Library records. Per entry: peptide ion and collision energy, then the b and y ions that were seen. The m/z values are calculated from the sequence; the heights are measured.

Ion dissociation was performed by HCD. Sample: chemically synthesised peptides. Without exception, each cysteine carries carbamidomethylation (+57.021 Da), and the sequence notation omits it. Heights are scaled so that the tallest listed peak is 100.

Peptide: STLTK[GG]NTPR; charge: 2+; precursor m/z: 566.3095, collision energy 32
830.448=100 "y6"
729.400=65 "y5"
272.172=46 "y2"
487.262=45 "y4"
943.532=45 "y7"
472.270=31 "y7²⁺"
189.087=30 "b2"
415.728=15 "y6²⁺"
365.204=13 "y5²⁺"
373.219=12 "y3"

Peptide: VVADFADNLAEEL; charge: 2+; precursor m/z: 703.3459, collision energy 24
945.468=100 "b9"
132.102=81 "y1"
261.145=81 "y2"
1145.547=75 "b11"
1016.505=74 "b10"
199.144=53 "b2"
390.187=38 "y3"
832.384=38 "b8"
1274.590=34 "b12"
603.314=25 "b6"
461.224=23 "y4"
532.277=23 "b5"
385.208=17 "b4"
718.341=17 "b7"
270.181=15 "b3"
574.308=9 "y5"
874.415=9 "y8"
688.351=6 "y6"
1021.484=6 "y9"
803.378=4 "y7"
1207.548=4 "y11"

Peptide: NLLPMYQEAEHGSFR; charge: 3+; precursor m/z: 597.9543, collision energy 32
726.322=100 "y12²⁺"
228.134=46 "b2"
341.218=39 "b3"
612.276=29 "y10²⁺"
1223.544=21 "y10"
677.796=19 "y11²⁺"
803.379=19 "y7"
932.422=19 "y8"
603.300=18 "y5"
1060.481=17 "y9"
782.864=15 "y13²⁺"
466.241=14 "y4"
732.342=12 "y6"
1354.584=6 "y11"
175.119=5 "y1"
530.744=4 "y9²⁺"
302.154=3 "y5²⁺"
322.187=2 "y2"
409.219=2 "y3"
466.715=2 "y8²⁺"
402.193=1 "y7²⁺"

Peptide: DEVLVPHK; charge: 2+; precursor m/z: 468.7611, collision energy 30
381.224=100 "y3"
245.077=89 "b2"
593.377=39 "y5"
692.445=30 "y6"
344.145=29 "b3"
480.293=26 "y4"
284.172=16 "y2"
346.726=9 "y6²⁺"
147.113=8 "y1"
457.229=8 "b4"
556.298=1 "b5"

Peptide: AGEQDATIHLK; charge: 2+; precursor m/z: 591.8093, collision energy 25
797.452=100 "y7"
556.291=62 "y10²⁺"
682.425=56 "y6"
925.510=51 "y8"
397.256=45 "y3"
258.108=42 "b3"
611.388=40 "y5"
463.259=33 "y8²⁺"
260.197=28 "y2"
147.113=23 "y1"
501.194=23 "b5"
510.340=23 "y4"
527.780=23 "y9²⁺"
1036.506=22 "b10"
129.066=21 "b2"
923.422=20 "b9"
386.167=18 "b4"
572.231=8 "b6"
673.279=7 "b7"
786.363=6 "b8"
1054.553=5 "y9"
1111.574=3 "y10"
399.229=2 "y7²⁺"
462.215=2 "b9²⁺"

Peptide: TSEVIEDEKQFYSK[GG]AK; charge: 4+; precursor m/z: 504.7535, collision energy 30
547.320=100 "y4"
417.198=38 "b4"
743.862=38 "y11²⁺"
189.087=35 "b2"
318.130=35 "b3"
460.288=30 "y3"
679.341=25 "y10²⁺"
710.383=25 "y5"
800.404=24 "y12²⁺"
735.343=21 "b12²⁺"
218.150=19 "y2"
857.452=18 "y6"
621.828=13 "y9²⁺"
147.113=10 "y1"
183.111=9 "y4³⁺"
557.306=9 "y8²⁺"
849.938=9 "y13²⁺"
985.510=9 "y7"
530.282=8 "b5"
1159.548=7 "b10"
580.278=6 "b10²⁺"
274.164=4 "y4²⁺"
903.394=4 "b8"
1031.489=4 "b9"
355.695=3 "y5²⁺"
429.229=3 "y6²⁺"
516.248=3 "b9²⁺"
659.325=2 "b6"
1113.605=2 "y8"
496.244=1 "y11³⁺"
533.939=1 "y12³⁺"
653.812=1 "b11²⁺"

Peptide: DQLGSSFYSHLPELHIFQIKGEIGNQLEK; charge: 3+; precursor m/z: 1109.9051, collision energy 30
244.093=100 "b2"
987.511=56 "y9"
1047.073=42 "y18²⁺"
1115.605=36 "y10"
856.407=27 "b15²⁺"
688.362=24 "y6"
1235.569=22 "b11"
1503.817=22 "y13"
801.446=16 "y7"
1228.690=16 "y11"
357.177=15 "b3"
389.239=15 "y3"
1050.513=15 "b18²⁺"
1215.661=15 "y21²⁺"
1172.145=13 "y20²⁺"
276.155=11 "y2"
912.949=11 "b16²⁺"
1122.485=11 "b10"
1356.748=11 "y12"
147.113=9 "y1"
752.412=9 "y13²⁺"
877.483=9 "y15²⁺"
986.484=9 "b17²⁺"
414.198=7 "b4"
501.230=7 "b5"
930.489=7 "y8"
1297.192=7 "y22²⁺"
1461.664=7 "b13"
517.298=5 "y4"
631.341=5 "y5"
934.025=5 "y16²⁺"
1171.102=5 "b20²⁺"
1349.187=5 "b24²⁺"
1414.243=5 "y24²⁺"
1574.749=5 "b14"
808.954=4 "y14²⁺"
1199.613=4 "b21²⁺"
1107.055=2 "b19²⁺"
1264.134=2 "b22²⁺"
1616.901=2 "y14"

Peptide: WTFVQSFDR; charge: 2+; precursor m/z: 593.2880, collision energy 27
898.442=100 "y7"
652.305=54 "y5"
751.373=44 "y6"
524.246=36 "y4"
999.489=34 "y8"
288.134=32 "b2"
175.119=9 "y1"
435.203=8 "b3"
437.214=8 "y3"
290.146=5 "y2"
449.725=5 "y7²⁺"
534.271=5 "b4"
326.656=2 "y5²⁺"
376.190=2 "y6²⁺"
500.248=1 "y8²⁺"
662.330=1 "b5"

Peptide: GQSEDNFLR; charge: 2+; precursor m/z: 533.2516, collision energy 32
880.416=100 "y7"
186.087=32 "b2"
664.341=27 "y5"
793.384=23 "y6"
549.314=20 "y4"
175.119=13 "y1"
288.203=8 "y2"
435.271=8 "y3"
273.119=4 "b3"

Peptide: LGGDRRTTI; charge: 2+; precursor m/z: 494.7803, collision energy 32
438.238=100 "y8²⁺"
323.703=26 "y5²⁺"
429.233=4 "b8²⁺"
171.113=3 "b2"
328.185=3 "b6²⁺"
132.102=2 "y1"
233.150=2 "y2"
378.709=2 "b7²⁺"
490.298=1 "y4"

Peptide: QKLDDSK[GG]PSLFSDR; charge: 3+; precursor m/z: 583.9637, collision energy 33
821.415=100 "y7"
724.362=27 "y6"
524.246=23 "y4"
411.211=22 "y7²⁺"
637.330=18 "y5"
687.331=15 "b6"
175.119=12 "y1"
377.178=8 "y3"
370.245=3 "b3"
532.280=3 "y8²⁺"
600.299=3 "b5"
788.386=2 "b13²⁺"
811.413=2 "y13²⁺"
929.469=2 "b7"
243.140=1 "b4²⁺"
485.272=1 "b4"
633.310=1 "y10²⁺"
690.823=1 "y11²⁺"

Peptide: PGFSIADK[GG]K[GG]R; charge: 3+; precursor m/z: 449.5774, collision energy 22
625.336=100 "y9²⁺"
387.714=48 "y4²⁺"
596.825=45 "y8²⁺"
330.201=41 "y3²⁺"
423.233=36 "y5²⁺"
774.422=30 "y4"
417.257=28 "y2"
688.330=27 "b7"
502.266=21 "b5"
845.459=21 "y5"
175.119=20 "y1"
155.081=17 "b2"
389.182=16 "b4"
302.150=15 "b3"
479.775=15 "y6²⁺"
523.291=14 "y7²⁺"
573.303=13 "b6"
659.395=9 "y3"

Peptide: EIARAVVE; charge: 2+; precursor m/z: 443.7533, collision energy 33
148.060=100 "y1"
644.373=71 "y6"
640.378=60 "b6"
247.129=35 "y2"
541.309=26 "b5"
739.446=18 "b7"
470.272=11 "b4"
573.336=7 "y5"
243.134=3 "b2"